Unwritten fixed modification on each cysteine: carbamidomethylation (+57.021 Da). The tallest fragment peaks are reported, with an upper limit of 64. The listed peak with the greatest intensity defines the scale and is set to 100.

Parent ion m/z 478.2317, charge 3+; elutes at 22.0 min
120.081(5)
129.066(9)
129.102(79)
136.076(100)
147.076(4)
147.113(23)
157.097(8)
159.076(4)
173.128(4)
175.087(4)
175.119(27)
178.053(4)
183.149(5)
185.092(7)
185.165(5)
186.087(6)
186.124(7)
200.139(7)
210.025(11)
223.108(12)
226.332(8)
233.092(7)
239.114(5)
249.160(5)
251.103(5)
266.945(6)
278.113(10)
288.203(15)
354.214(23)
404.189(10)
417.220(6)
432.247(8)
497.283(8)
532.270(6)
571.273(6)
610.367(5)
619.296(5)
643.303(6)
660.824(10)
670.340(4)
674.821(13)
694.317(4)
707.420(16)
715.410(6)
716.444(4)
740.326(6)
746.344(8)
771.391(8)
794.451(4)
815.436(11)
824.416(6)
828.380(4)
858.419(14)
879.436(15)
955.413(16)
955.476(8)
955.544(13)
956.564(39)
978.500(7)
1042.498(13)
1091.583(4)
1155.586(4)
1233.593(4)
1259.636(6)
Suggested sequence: YNLYGKDM[Oxidation]KER (prob. 90%)
Formula: C62H97N17O20S
Precursor mass error: -5.8 ppm
Cleavages seen: 5 of 10
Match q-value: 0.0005
Precursor neutral mass: 1431.673 Da
Matched peaks: imm(Y) (136.076) | y1 (175.119) | y7 (879.436) | y8 (1042.498) | y7-CH4SO (815.436) | b2 (278.113) | y8-CH4SO (978.500) | y9-CH4SO (1091.583) | y9 (1155.586) | y5 (694.317)

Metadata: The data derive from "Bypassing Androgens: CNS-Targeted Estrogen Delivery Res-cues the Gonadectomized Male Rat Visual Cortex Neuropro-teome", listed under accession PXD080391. The biological material was derived from Rattus norvegicus. The study asks how androgen deprivation by orchiectomy changes the visual cortex proteome of male Brown Norway rats. It also tests whether brain-targeted estradiol delivery from DHED prodrug eye drops reverses these changes. The discovery comparison is intact (naive) versus orchiectomized rats, n=5 each; a second set compares orchiectomized rats given DHED or vehicle eye drops for 21 days. Recorded for this sample: strain: Brown Norway; material: visual cortex. Digested with trypsin. The instrument used was Orbitrap Exploris 480.